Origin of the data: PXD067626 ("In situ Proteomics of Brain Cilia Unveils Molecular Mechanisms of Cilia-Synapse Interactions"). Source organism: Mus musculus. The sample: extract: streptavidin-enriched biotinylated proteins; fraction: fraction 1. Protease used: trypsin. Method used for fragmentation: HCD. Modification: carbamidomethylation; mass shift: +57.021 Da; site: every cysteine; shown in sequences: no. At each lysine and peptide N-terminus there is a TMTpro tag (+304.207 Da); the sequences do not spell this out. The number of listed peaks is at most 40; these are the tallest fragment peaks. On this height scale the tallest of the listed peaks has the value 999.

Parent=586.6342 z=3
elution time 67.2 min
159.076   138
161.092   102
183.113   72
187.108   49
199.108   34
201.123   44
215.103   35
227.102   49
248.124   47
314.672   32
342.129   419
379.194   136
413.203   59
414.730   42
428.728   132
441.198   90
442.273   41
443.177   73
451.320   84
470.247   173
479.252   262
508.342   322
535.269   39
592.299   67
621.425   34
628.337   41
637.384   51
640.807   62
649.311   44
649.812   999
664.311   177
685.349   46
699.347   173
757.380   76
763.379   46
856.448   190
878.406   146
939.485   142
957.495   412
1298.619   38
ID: HGEEVTPEDVLSAA
Assignment confidence: 0.99
Elemental formula: C69[13C]7H121N17[15N]2O28; Monoisotopic mass: 1756.8804 Da; Precursor mass error: +0.2 ppm; Intensity explained: 79%; Order not fixed by the main ion series: G2-E3, P7-E8
Peak assignments: 159.076 (internal SA); 161.092 (y2); 183.113 (internal VT-H2O); 187.108 (internal DV-CO); 199.108 (internal TP); 201.123 (internal VT); 215.103 (internal DV); 227.102 (internal PE); 248.124 (y3); 314.672 (b3 2+); 342.129 (internal PED); 379.194 (b4 2+); 428.728 (b5 2+); 441.198 (internal PEDV); 442.273 (b1); 443.177 (internal TPED); 470.247 (b6-H2O 2+); 479.252 (b6 2+); 592.299 (b8 2+); 628.337 (b3); 640.807 (b9-H2O 2+); 649.812 (b9 2+); 699.347 (b10 2+); 757.380 (b4); 856.448 (b5); 939.485 (b6-H2O); 957.495 (b6); 1298.619 (b9)